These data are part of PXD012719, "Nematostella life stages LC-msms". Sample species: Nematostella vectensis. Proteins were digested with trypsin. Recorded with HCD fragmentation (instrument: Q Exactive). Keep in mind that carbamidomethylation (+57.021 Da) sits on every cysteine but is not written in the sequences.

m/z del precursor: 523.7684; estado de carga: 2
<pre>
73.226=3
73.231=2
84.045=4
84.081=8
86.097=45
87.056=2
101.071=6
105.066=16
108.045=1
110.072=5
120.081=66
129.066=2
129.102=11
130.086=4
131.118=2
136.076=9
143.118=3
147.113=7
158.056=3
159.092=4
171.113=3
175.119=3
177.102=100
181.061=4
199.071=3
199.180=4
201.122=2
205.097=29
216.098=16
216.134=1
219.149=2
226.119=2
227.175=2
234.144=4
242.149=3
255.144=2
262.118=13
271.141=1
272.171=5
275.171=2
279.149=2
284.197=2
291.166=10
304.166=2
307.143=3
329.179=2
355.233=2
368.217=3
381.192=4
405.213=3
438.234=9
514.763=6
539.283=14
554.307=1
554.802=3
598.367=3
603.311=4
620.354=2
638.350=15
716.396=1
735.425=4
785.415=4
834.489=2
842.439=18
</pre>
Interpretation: GFGFVTFGSK [confident]
PTMs: none
Chemical formula: C51H71N11O13
Calculated monoisotopic mass: 1045.5233 Da
Share of listed intensity explained: 62%
Bond coverage: 8 of 9
Measured neutral mass: 1045.522 Da
Order not shown by the fragments: G1-F2
Matched peaks: 84.081 [immonium K-NH3], 120.081 [immonium F], 129.102 [y1-H2O], 130.086 [y1-NH3], 147.113 [y1], 177.102 [a2], 201.122 [internal VT], 205.097 [b2], 216.134 [y2-H2O], 234.144 [y2], 262.118 [b3], 291.166 [y3], 304.166 [internal GFV], 405.213 [internal GFVT], 438.234 [y4], 514.763 [parent-H2O^2+], 539.283 [y5], 638.350 [y6], 785.415 [y7], 842.439 [y8]